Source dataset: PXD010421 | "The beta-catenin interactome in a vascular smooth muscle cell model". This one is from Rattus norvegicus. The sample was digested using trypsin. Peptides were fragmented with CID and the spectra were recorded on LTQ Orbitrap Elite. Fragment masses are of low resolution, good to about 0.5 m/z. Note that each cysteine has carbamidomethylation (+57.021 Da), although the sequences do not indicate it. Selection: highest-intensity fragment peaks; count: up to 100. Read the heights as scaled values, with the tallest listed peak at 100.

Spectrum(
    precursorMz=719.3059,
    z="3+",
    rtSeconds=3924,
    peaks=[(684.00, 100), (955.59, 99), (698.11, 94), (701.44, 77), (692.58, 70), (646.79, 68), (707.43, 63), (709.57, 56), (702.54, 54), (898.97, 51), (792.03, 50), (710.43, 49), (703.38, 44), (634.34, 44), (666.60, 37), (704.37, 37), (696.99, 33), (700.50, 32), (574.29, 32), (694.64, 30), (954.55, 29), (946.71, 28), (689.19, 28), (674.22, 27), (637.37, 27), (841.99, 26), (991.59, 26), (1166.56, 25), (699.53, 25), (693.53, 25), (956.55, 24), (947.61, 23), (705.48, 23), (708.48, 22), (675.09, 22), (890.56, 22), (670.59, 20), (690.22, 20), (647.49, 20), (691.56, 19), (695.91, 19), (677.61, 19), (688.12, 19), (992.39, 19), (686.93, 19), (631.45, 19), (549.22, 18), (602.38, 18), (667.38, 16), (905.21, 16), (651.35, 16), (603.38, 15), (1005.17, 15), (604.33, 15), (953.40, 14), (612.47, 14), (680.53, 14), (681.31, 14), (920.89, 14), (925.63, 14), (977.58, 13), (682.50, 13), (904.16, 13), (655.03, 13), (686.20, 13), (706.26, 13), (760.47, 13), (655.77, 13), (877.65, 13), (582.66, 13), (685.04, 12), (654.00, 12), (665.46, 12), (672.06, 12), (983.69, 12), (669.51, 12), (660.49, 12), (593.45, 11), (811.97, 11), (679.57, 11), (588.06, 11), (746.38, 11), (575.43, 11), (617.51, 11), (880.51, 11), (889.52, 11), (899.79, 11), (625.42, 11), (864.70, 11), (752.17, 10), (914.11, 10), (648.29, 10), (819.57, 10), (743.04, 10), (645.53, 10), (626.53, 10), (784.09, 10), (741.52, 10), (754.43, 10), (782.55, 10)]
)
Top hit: FVINYDYPNSSEDYVHR, carrying a calcium ion in place of two protons (+37.947 Da) at an undetermined site (0.90)
Protein: RNA helicase (Ddx17, A6HSS3); Residues: 410-426; Taxon: Rattus norvegicus
Annotated peaks: 574.29 -> y4, 575.43 -> y4 isotope, 602.38 -> y10 2+, 684.00 -> y11 2+, 689.19 -> y5, 760.47 -> y12 2+, 792.03 -> b13 2+, 841.99 -> y13 2+, 898.97 -> y14 2+, 953.40 -> b7, 955.59 -> y15 2+, 991.59 -> b16 2+, 1005.17 -> y16 2+